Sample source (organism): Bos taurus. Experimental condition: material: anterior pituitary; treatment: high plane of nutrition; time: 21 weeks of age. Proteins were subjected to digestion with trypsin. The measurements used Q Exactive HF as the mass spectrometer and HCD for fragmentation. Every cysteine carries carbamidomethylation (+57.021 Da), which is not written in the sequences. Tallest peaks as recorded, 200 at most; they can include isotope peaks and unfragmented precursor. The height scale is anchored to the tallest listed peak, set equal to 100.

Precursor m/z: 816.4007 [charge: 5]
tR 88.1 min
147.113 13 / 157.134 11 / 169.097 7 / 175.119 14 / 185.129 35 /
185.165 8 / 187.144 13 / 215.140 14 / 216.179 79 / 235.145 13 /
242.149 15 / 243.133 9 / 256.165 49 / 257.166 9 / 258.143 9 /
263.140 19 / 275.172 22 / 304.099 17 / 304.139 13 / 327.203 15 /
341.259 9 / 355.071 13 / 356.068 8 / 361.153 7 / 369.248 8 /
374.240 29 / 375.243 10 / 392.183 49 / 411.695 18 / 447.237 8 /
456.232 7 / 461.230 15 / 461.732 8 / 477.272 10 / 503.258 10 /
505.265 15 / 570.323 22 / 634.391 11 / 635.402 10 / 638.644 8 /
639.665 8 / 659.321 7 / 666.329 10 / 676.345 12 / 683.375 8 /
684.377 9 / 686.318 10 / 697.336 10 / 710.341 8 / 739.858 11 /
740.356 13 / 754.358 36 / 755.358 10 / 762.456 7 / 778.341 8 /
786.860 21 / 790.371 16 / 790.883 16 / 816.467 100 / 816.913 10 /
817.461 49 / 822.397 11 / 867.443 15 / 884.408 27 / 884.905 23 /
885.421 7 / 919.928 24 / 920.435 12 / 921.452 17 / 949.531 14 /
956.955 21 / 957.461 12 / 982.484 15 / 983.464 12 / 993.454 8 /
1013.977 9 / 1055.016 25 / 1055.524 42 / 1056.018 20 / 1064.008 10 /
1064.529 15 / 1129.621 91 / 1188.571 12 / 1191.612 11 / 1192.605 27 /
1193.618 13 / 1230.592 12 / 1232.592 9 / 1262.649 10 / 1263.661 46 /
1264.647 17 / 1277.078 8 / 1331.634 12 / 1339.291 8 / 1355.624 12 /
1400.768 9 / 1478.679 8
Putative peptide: DDRLGQHVPTLHPTSEELTIAGMTFTTFDLGGHEQAR 90%
Mods: none | Molecular formula: C176H273N51O59S | Theoretical neutral mass: 4076.9650 Da | Bonds covered: 14 of 36 | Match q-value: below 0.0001 | Protein: Small COPII coat GTPase SAR1A (SAR1A, Q3T0D7) | Order taken from the database: D1-H7, P9-E17, L18-I20, G22-M23, T27-D29, G32-H33, E34-A36
Ion assignments: 175.119 [y_1 +R], 503.258 [y_4 +EQA], 697.336 [y_6 +GH], 754.358 [y_7 +G], 867.443 [y_8 +L], 1230.592 [y_11 +TFD], 1331.634 [y_12 +T], 666.329 [y_12++], 739.858 [y_13++ +F], 790.371 [y_14++ +T], 884.408 [y_16++ +GM], 919.928 [y_17++ +A], 411.695 [b_7++], 921.452 [b_8 +V], 461.230 [b_8++], 956.955 [b_17++], 676.345 [b_12-H2O++], 1055.016 [b_19-H2O++], 1055.524 [b_19-NH3++], 242.149 [int IAG], 361.153 [int AGMT], 461.732 [b_8++ isotope], 740.356 [y_13++ isotope], 755.358 [y_7 isotope], 884.905 [y_16++ isotope], 920.435 [y_17++ isotope], 957.461 [b_17++ isotope], 1056.018 [b_19-NH3++ isotope]
Probably mixed in: LAALADQWQFLVQK (2+), giving 147.113 [y_1], 185.129 [b_2], 256.165 [b_3], 275.172 [y_2], 369.248 [b_4], 374.240 [y_3], 634.391 [y_5], 683.375 [b_7], 762.456 [y_6], 1191.612 [y_9], 1262.649 [y_10]